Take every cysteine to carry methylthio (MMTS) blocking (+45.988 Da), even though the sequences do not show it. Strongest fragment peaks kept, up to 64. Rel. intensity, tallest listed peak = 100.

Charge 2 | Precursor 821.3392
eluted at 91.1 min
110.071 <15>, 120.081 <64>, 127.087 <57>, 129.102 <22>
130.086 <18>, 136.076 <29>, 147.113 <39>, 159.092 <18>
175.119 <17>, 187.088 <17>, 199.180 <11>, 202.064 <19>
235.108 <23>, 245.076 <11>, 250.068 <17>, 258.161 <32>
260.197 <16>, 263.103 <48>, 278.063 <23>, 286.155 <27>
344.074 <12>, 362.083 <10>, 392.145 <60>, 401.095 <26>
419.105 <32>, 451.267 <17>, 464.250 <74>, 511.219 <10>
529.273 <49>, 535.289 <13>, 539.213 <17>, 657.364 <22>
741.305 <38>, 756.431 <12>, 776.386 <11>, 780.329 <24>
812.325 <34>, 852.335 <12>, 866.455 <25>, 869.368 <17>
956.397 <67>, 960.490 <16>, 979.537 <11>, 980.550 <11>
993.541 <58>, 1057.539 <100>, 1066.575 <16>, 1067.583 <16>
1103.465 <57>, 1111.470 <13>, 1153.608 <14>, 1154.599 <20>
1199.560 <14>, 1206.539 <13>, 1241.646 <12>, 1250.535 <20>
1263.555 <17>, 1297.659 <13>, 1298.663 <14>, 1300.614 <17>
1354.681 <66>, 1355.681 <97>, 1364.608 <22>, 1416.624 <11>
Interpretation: QCTGCPGM[Oxidation]VSFYIK (confidence 0.99)
Mods: oxidation on M8
Elemental formula: C69H108N16O20S5
Precursor mass error: +6.6 ppm
Matched intensity: 37%
Backbone bonds with an ion: 9 of 13
From protein: Cystathionine gamma-lyase (Cth, P18757)
Position in protein: 305-318
Species: Rattus norvegicus
Measured neutral mass: 1640.664 Da
Residues whose order the peaks leave open: Q1-C2, G7-M8, S10-Y12
Peak annotations:
147.113	y1
260.197	y2
657.364	y5
756.431	y6
960.490	y8
1057.539	y9
529.273	y9(2+)
1206.539	y10
1263.555	y11
1364.608	y12
278.063	b2
129.102	y1-H2O
130.086	y1-NH3
993.541	y9-CH4SO
1199.560	y11-CH4SO
1300.614	y12-CH4SO
362.083	b3-NH3
419.105	b4-NH3
250.068	a2
812.325	precursor-H2O(2+)
120.081	immonium F
136.076	immonium Y
Probably co-isolated: FDEFFSQGCAPGYK/2 at m/z 821.34, with b2 263.103, b3 392.145, y4 464.250, y5 535.289, b4 539.213, y7 741.305, y8 869.368, y9 956.397, y10 1103.465, y11 1250.535

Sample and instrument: The material is from Rattus norvegicus. Sample details: strain: BXH6 recombinant inbred; material: liver; genotype: wild type. Digestion: trypsin. Acquired on Orbitrap Exploris 480 with HCD.